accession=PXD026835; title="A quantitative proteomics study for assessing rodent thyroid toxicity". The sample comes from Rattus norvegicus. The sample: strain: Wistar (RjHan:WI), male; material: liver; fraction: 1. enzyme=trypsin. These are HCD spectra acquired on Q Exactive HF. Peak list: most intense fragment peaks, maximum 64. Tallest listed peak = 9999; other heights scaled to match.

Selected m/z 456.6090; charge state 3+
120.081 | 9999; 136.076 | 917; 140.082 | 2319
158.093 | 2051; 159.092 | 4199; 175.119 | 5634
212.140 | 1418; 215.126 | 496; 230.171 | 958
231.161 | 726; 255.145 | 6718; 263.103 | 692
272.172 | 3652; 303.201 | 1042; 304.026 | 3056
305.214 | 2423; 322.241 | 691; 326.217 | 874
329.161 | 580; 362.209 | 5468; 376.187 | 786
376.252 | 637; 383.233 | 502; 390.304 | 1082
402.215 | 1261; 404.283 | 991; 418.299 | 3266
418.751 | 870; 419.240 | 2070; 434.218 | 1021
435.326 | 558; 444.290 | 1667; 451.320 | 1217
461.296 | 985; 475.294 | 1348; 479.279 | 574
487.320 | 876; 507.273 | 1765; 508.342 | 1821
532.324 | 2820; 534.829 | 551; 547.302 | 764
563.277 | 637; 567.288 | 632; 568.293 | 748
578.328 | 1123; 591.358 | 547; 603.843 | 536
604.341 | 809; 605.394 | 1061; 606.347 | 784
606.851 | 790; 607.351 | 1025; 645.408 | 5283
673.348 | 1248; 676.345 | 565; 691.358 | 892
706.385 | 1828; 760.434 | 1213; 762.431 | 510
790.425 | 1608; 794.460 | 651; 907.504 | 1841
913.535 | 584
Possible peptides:
  (+304.21)-RFDLLFPR | 0.99
Calculated mass: 1366.8046 Da
Precursor error: +0.4 ppm
Intensity explained: 54%
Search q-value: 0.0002
Observed mass: 1366.805 Da
Residues whose order the peaks leave open: none
Fragment ions: 175.12: y1+; 272.17: y2+; 419.24: y3+; 532.32: y4+; 645.41: y5+; 760.43: y6+; 907.50: y7+; 231.16: b1++; 362.21: b3++; 418.75: b4++; 475.29: b5++; 158.09: y1-NH3+; 255.15: y2-NH3+; 402.22: y3-NH3+; 591.36: b2-NH3+; 706.39: b3-NH3+; 263.10: internal FD; 376.19: internal FDL; 120.08: imm(F); 305.21: tag ion